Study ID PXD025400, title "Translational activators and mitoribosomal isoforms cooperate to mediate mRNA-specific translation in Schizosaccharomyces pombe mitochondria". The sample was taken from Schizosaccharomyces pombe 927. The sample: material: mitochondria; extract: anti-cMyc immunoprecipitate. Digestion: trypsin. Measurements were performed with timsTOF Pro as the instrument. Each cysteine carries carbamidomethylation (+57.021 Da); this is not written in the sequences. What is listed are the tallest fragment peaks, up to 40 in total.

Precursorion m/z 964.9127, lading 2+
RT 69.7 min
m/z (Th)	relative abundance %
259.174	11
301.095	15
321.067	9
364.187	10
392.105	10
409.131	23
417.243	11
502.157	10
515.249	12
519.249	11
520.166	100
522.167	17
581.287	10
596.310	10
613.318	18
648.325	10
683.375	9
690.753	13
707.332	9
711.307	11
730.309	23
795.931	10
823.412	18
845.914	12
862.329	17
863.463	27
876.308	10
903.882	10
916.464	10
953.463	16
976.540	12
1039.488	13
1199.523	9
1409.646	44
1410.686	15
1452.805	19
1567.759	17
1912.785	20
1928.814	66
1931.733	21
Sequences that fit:
1. CCAQPICSECFVEIR: 99%
Chemical formula: C78H125N23O26S4
Calculated mass: 1927.8049 Da
Share of listed intensity explained: 44%
Backbone bonds with an ion: 7 of 14
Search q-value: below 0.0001
Protein's organism: Schizosaccharomyces pombe
Fragment matches:
| m/z | ion |
|---|---|
| 321.067 | b2 |
| 392.105 | b3 |
| 417.243 | y3 |
| 502.157 | b4-H2O |
| 520.166 | b4 |
| 730.309 | b6 |
| 823.412 | y6 |
| 1039.488 | y8 |
| 1199.523 | y9 |
| 1409.646 | y11 |
| 1928.814 | p |